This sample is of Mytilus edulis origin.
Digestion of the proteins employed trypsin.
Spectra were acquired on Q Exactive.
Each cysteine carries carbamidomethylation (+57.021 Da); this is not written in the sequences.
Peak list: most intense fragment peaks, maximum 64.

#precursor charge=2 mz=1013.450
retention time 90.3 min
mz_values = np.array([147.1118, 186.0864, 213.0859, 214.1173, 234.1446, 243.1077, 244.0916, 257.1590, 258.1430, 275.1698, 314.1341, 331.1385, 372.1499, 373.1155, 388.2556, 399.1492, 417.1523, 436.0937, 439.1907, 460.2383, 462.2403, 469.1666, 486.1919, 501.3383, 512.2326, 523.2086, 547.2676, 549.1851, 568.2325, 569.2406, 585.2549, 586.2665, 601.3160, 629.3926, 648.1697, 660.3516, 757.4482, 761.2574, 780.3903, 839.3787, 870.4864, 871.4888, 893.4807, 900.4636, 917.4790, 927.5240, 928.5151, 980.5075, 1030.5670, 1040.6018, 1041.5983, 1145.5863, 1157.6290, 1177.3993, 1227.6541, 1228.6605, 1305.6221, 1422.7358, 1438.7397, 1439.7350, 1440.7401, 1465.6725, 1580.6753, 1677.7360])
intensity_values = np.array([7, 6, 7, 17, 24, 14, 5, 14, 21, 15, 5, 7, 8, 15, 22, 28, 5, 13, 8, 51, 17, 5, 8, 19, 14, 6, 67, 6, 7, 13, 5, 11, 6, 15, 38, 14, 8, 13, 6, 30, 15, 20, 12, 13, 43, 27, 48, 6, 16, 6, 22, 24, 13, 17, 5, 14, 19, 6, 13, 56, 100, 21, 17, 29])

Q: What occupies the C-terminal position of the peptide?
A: K = lysine.

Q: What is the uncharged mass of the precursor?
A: From (m/z − 1.00728) × 2 we get 2024.885 Da.

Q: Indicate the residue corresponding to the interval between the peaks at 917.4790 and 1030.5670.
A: gap=113.0880; residue=leucine or isoleucine (L/I); residue mass=113.0841

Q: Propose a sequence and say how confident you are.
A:
#1 FSNPDCCDICQQLLQK - strong

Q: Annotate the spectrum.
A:
ion	m/z
y7	917.4790
PDCCD internal	648.1697
y13(2+)	839.3787
y13	1677.7360
y9	1145.5863
y3	388.2556
y11	1465.6725
y2-17	258.1430
y4	501.3383
y10	1305.6221
y12	1580.6753
y8	1030.5670
PDC internal	373.1155
y2	275.1698
y5	629.3926
y2-18	257.1590
PDCCDI internal	761.2574
y7-17	900.4636
DCC internal	436.0937
y6	757.4482
y1	147.1118
b3-18	331.1385
CQQ internal	417.1523
Looks chimeric with: VNAGNEPDADIGPLISPESK, 2+, precursor 1012.00. Ions: b2 214.1173, y2 234.1446, y4 460.2383, y5 547.2676, y6 660.3516, y8 870.4864, y14 1438.7397